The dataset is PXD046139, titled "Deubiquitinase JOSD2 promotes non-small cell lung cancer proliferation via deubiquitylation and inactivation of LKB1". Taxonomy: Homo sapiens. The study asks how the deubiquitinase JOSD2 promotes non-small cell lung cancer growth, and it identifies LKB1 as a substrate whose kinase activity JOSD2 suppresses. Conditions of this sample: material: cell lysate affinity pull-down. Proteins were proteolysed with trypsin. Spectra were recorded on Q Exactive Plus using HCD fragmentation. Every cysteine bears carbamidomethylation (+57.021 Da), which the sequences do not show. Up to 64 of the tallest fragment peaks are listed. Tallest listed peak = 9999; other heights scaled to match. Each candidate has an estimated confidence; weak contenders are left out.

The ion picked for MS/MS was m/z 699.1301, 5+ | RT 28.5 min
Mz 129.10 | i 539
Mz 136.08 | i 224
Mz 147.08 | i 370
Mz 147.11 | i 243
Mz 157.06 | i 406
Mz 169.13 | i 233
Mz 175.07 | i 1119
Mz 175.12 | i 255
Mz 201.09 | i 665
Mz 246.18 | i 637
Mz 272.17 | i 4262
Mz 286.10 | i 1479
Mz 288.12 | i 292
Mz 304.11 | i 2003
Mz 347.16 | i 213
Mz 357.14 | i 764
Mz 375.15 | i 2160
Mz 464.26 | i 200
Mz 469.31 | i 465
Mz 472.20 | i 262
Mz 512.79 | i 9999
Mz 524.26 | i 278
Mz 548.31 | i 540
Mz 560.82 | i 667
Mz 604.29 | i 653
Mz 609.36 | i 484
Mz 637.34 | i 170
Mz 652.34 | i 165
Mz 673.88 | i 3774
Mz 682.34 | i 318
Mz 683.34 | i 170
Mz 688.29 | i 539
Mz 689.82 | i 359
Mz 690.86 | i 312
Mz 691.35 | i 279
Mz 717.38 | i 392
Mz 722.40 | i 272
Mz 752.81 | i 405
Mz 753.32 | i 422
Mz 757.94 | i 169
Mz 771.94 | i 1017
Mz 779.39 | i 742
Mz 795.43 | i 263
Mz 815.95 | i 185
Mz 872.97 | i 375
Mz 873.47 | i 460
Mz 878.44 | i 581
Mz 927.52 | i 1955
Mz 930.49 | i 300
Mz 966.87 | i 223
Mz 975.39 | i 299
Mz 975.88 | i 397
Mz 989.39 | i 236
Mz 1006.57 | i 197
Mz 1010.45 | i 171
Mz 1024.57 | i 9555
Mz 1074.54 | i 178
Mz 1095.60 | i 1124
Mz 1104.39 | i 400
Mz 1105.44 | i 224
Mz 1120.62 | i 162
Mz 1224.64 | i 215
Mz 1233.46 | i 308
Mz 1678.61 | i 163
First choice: KVQIPVSRPDPEPVSDNEEDSYDEEIHDPR
Conf.: probable
Close rivals: -
Modifications: none
Theoretical neutral mass: 3490.6124 Da
Bond coverage: 14 of 29
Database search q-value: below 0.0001
Protein match: Tight junction protein 1 (TJP1, Q07157)
Precursor neutral mass: 3490.614 Da
Residues whose order the peaks leave open: K1-I4, P5-D10, S15-D16, N17-E18, D20-Y22, D23-E25, H27-D28
Annotation: 136.08 Y immonium, 175.12 y1, 272.17 y2, 469.31 b4, 524.26 y4, 560.82 b10 2+, 609.36 b11 2+, 637.34 y5, 652.34 int(PVSRPD), 673.88 b12 2+, 688.29 y11 2+, 722.40 b13 2+, 752.81 y12 2+, 753.32 y12 2+ 13C, 771.94 b14 2+, 872.97 b16 2+, 873.47 b16 2+ 13C, 966.87 y16-NH3 2+, 975.39 y16 2+, 1010.45 y8